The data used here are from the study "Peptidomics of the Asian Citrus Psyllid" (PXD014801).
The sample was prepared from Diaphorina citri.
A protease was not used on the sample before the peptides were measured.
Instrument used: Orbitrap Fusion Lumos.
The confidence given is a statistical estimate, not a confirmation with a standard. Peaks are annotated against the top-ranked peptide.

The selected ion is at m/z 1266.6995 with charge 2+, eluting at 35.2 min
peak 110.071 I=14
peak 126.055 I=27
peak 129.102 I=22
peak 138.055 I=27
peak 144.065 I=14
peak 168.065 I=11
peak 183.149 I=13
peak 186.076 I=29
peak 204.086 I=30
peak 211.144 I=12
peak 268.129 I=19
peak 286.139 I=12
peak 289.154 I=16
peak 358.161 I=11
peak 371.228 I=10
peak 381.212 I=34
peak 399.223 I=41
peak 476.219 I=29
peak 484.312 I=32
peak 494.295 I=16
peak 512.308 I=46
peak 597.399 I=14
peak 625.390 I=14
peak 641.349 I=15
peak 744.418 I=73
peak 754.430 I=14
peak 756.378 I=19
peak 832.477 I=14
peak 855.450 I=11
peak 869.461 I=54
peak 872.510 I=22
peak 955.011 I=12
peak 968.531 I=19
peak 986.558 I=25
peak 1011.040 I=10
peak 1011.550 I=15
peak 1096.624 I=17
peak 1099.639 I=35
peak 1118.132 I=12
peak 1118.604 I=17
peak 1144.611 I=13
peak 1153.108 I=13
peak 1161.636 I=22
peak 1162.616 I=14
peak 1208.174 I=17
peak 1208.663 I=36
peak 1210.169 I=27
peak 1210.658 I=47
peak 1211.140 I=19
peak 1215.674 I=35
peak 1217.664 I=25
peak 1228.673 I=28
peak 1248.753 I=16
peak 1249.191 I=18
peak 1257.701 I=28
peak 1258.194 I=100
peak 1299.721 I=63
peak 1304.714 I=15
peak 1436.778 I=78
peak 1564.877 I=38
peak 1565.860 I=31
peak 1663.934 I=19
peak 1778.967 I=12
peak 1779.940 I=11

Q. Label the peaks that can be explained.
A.
  744.418 y6
  872.510 y7 +K
  986.558 y8 +N
  1099.639 y9 +L
  1228.673 y10 +E
  1299.721 y11 +A
  1436.778 y12 +H
  1564.877 y13 +K
  1663.934 y14 +V
  832.477 y14++
  1778.967 y15 +D
  1011.040 y17++ +LE
  1118.132 y19++ +TL
  1161.636 y20++ +S
  1210.169 y21++ +P
  211.144 b2 +LP
  399.223 b4 +ST
  512.308 b5 +L
  625.390 b6 +L
  754.430 b7 +E
  869.461 b8 +D
  968.531 b9 +V
  1096.624 b10 +K
  1304.714 b12 +HA
  1208.174 b21++
  1210.658 y10-H2O
  641.349 y11-H2O++
  1153.108 y20-NH3++
  381.212 b4-H2O
  494.295 b5-H2O
  1215.674 b11-H2O
  183.149 a2
  371.228 a4
  484.312 a5
  597.399 a6
  1257.701 precursor-H2O++
  1258.194 precursor-NH3++
  268.129 int(PST-H2O)
  286.139 int(PST)
  358.161 int(LED)
  110.071 imm H
  1011.550 y17++ M+1

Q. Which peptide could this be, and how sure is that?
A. LPSTLLEDVKHAELNKPRMNKV
Confidence in the match: near certain